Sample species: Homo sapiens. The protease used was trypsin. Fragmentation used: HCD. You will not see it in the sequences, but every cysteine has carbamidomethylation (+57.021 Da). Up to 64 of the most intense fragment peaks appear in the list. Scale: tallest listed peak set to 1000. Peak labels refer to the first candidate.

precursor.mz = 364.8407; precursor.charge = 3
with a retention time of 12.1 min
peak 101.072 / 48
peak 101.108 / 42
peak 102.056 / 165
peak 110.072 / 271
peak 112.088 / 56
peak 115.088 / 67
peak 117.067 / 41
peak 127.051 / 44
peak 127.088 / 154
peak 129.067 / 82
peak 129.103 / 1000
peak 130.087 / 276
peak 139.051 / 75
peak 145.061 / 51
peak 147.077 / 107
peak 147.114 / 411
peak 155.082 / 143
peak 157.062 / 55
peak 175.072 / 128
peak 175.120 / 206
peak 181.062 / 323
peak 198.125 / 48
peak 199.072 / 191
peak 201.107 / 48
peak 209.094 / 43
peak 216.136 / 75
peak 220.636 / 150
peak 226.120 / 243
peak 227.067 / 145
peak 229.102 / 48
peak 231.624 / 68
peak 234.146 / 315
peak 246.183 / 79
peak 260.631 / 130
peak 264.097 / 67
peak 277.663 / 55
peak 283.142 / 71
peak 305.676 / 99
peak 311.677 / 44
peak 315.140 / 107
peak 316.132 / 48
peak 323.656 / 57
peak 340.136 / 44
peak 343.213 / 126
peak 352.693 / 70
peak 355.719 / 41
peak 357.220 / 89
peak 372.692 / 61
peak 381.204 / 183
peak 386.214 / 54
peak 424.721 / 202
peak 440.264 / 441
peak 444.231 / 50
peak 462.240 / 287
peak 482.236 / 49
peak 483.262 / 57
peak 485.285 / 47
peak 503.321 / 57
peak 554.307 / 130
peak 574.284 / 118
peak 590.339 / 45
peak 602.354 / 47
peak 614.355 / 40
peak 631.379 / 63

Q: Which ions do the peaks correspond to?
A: 147.114 -> y1, 234.146 -> y2, 462.240 -> y4, 231.624 -> y4++, 590.339 -> y5, 352.693 -> y6++, 381.204 -> y7++, 424.721 -> y8++, 482.236 -> y9++, 129.103 -> y1-H2O, 130.087 -> y1-NH3, 216.136 -> y2-H2O, 444.231 -> y4-H2O, 372.692 -> y7-NH3++, 227.067 -> b2-H2O, 102.056 -> a1, 316.132 -> int(PMS), 101.108 -> immonium K

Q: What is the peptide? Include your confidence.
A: {"EDSGNKPMSK": 0.99}

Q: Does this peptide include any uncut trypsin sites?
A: Missed cleavages: none.

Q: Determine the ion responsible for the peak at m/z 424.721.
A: Peak m/z 424.721 -> y8++: the last 8 residues (SGNKPMSK), charge 2+.

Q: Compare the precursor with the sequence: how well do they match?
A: m/z (calc) = 364.8379; error = +7.8 ppm.

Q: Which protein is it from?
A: Survival of motor neuron-related-splicing factor 30 (SMNDC1, O75940), residues 133 to 142.